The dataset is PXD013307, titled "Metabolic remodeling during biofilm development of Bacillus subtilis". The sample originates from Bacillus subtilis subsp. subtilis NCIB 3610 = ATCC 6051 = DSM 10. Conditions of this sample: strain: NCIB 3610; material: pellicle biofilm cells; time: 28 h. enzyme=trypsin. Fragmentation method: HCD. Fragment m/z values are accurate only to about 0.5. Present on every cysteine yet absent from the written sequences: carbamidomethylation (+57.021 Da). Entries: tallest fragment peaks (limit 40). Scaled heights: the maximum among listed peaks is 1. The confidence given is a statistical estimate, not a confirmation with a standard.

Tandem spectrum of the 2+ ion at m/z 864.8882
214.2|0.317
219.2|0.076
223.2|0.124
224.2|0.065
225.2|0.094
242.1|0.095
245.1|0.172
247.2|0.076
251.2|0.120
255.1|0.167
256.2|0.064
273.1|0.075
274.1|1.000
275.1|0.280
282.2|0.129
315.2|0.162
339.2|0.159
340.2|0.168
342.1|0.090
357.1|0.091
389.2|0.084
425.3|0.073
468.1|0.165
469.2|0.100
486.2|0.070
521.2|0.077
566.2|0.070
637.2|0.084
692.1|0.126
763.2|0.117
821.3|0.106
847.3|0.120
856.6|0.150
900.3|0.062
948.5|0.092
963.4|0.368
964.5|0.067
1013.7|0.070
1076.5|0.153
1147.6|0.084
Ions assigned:
mz,ion
425.3,y3 +YDK
273.1,b3 +GQS
1076.5,b10
521.2,y4-NH3
255.1,b3-H2O
245.1,a3 or y2-NH3
Putative peptide: GQSVSEEIMDDLYDK - 0.60
Precursor neutral mass: 1727.762 Da